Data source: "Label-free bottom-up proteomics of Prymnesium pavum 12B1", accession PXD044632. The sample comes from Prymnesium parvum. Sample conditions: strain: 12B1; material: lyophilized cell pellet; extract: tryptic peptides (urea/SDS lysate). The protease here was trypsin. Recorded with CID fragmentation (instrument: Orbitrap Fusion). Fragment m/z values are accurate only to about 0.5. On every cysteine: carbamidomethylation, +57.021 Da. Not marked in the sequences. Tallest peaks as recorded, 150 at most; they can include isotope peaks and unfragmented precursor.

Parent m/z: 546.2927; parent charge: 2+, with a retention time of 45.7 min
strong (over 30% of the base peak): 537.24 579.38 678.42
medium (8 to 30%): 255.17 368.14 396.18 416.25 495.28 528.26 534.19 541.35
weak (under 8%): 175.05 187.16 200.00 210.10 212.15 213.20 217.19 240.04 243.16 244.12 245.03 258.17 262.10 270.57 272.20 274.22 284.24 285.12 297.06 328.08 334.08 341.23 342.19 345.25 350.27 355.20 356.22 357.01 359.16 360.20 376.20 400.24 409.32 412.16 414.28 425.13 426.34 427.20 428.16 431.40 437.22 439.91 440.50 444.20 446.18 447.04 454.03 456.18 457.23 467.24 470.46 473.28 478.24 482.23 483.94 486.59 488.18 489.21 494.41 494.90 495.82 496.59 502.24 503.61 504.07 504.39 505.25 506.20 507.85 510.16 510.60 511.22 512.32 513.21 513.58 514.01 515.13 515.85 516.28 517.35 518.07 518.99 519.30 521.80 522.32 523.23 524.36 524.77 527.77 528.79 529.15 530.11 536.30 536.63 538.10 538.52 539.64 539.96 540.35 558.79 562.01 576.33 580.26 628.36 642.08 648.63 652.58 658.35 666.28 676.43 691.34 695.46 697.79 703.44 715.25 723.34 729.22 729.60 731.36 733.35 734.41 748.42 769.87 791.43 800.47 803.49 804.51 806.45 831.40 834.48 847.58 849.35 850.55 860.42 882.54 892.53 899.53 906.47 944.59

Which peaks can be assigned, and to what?
175.05 -> y1; 240.04 -> b2-H2O; 258.17 -> b2; 274.22 -> y2; 297.06 -> b3-H2O; 345.25 -> y3; 396.18 -> b4-H2O; 414.28 -> b4; 416.25 -> y4; 495.28 -> b5-H2O; 513.21 -> b5; 537.24 -> precursor-H2O²⁺; 579.38 -> y5; 580.26 -> y5 13C; 658.35 -> b6-H2O; 678.42 -> y6; 834.48 -> y8; 899.53 -> b9-H2O

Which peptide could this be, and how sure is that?
1. EQGVVYAAVR (0.99)

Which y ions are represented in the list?
y1, y2, y3, y4, y5, y6 and y8.